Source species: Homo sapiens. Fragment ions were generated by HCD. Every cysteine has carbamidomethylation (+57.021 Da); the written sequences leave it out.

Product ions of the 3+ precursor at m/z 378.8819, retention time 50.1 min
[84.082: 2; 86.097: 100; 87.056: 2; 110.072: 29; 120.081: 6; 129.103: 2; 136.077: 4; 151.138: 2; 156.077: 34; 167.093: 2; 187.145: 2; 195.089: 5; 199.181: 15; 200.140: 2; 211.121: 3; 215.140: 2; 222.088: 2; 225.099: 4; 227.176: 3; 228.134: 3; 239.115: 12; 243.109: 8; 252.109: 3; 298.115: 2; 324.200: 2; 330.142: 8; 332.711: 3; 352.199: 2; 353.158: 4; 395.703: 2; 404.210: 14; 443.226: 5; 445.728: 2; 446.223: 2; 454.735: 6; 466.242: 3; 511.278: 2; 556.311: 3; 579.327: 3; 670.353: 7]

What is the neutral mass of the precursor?
Taking the proton mass 1.00728 off the m/z and then multiplying by 3 gives 1133.624 Da.

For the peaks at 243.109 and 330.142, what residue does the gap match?
Taking the difference yields 87.033, in agreement with serine (S), residue mass 87.032.

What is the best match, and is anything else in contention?
LLTHNLLSSH
P(correct): 99%

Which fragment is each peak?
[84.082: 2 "none"; 86.097: 100 "L/I immonium"; 87.056: 2 "N immonium"; 110.072: 29 "H immonium"; 120.081: 6 "none"; 129.103: 2 "none"; 136.077: 4 "none"; 151.138: 2 "none"; 156.077: 34 "y1"; 167.093: 2 "none"; 187.145: 2 "int. LT-CO"; 195.089: 5 "none"; 199.181: 15 "a2"; 200.140: 2 "int. NL-CO"; 211.121: 3 "int. TH-CO"; 215.140: 2 "int. LT"; 222.088: 2 "none"; 225.099: 4 "y2-H2O"; 227.176: 3 "b2"; 228.134: 3 "int. NL"; 239.115: 12 "int. TH"; 243.109: 8 "y2"; 252.109: 3 "int. HN"; 298.115: 2 "none"; 324.200: 2 "none"; 330.142: 8 "y3"; 332.711: 3 "none"; 352.199: 2 "int. LTH"; 353.158: 4 "int. THN"; 395.703: 2 "none"; 404.210: 14 "y7++"; 443.226: 5 "y4"; 445.728: 2 "y8-H2O++"; 446.223: 2 "y8-NH3++"; 454.735: 6 "y8++"; 466.242: 3 "int. LTHN"; 511.278: 2 "y9++"; 556.311: 3 "y5"; 579.327: 3 "b5"; 670.353: 7 "y6"]

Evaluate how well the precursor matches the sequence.
Computed m/z 378.8804, giving +4.0 ppm error.